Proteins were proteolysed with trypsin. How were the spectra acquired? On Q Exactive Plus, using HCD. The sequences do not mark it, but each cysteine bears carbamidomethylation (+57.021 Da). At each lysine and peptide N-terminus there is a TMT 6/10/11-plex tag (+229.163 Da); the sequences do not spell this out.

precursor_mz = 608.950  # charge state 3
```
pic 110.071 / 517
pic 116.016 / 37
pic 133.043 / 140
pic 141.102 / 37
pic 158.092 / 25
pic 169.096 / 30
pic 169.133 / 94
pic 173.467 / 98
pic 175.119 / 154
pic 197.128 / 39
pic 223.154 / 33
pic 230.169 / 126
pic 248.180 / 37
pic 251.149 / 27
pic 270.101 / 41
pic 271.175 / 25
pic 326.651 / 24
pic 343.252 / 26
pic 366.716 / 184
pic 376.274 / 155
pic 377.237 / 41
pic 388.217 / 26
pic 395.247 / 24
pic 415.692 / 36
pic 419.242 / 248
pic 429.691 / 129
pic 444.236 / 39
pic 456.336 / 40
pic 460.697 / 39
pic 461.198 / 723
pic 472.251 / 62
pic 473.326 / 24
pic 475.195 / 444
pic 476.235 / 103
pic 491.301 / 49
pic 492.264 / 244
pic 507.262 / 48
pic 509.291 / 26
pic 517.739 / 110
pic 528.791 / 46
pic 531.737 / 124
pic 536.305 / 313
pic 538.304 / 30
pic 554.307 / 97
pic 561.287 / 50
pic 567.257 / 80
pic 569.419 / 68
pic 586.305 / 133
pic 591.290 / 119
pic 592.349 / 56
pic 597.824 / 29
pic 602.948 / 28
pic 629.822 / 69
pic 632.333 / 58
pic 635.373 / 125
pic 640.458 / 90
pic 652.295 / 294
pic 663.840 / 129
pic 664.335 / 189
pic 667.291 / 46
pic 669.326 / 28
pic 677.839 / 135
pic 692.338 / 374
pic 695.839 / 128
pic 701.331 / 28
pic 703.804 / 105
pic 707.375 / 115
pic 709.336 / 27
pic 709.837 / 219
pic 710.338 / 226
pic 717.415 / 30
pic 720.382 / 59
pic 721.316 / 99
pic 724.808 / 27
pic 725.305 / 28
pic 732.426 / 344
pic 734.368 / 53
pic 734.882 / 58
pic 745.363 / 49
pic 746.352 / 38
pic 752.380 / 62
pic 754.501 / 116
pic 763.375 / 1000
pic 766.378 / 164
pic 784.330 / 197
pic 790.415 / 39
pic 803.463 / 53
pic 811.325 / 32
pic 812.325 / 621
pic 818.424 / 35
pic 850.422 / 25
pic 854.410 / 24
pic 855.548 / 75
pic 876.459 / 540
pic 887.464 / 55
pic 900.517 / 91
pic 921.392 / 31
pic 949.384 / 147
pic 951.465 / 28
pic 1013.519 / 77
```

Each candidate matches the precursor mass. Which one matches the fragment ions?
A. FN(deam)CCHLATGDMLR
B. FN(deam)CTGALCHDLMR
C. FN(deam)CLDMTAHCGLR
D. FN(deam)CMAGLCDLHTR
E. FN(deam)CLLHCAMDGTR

Choice A, FN(deam)CCHLATGDMLR. b and y ions that find a matching peak: 19 for A, 8 for B, 6 for C, 6 for D and 6 for E.

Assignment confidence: 0.99
Labelled peaks: 110.071: H immonium, 133.043: C(cam) immonium, 158.092: y1-NH3, 175.119: y1, 223.154: int. HL-CO, 230.169: cleaved tag, 251.149: int. HL, 271.175: y2-NH3, 377.237: b1, 419.242: y3, 475.195: b5 2+, 492.264: b2, 507.262: y9 2+, 531.737: b6 2+, 567.257: b7 2+, 591.290: y5, 602.948: precursor-H2O 3+, 652.295: b3, 667.291: y11 2+, 692.338: y6, 703.804: b10 2+, 724.808: y12 2+, 725.305: y12 2+ M+1, 745.363: y7-H2O, 746.352: y7-NH3, 763.375: y7, 784.330: a4, 812.325: b4, 876.459: y8, 921.392: a5, 949.384: b5, 1013.519: y9